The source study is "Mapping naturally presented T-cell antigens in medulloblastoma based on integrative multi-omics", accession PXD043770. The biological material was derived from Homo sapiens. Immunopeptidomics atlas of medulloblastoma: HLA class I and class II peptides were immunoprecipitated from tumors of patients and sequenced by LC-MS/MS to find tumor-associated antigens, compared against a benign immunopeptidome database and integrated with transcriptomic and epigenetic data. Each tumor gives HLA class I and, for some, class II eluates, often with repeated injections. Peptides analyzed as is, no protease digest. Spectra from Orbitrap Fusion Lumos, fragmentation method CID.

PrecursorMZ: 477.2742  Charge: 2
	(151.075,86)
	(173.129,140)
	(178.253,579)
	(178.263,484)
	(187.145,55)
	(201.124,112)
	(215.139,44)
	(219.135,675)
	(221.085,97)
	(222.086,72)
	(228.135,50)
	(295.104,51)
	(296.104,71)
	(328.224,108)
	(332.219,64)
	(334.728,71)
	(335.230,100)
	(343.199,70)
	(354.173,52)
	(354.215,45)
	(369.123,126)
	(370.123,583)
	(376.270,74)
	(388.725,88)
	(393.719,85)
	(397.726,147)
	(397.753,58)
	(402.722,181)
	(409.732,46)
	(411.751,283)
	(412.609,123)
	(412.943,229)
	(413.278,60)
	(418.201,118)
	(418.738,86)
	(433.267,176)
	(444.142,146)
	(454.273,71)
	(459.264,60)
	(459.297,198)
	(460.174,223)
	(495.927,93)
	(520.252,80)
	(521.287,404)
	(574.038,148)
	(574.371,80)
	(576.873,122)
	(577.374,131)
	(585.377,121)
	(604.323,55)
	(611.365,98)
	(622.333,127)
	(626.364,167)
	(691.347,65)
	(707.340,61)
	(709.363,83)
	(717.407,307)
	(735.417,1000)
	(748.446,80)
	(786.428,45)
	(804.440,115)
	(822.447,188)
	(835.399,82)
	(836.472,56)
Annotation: 219.135 y2, 332.219 y3, 433.267 y4, 228.135 b2, 521.287 b5, 622.333 b6, 735.417 b7, 822.447 b8, 201.124 y2-H2O, 836.472 y8-H2O, 418.738 y8-H2O++, 604.323 b6-H2O, 717.407 b7-H2O, 804.440 b8-H2O, 402.722 b8-H2O++
Shortlist: {"VQHGVTISL": 0.90, "NVGHLTLSI": 0.10}
More than one sequence is compatible with the scan.
Calculated mass: 952.5342 Da | Bonds covered: 5 of 8 | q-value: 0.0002 | Source protein: CX3C chemokine receptor 1 (CX3CR1, P49238) | Location: 143-151 | Taxon: Homo sapiens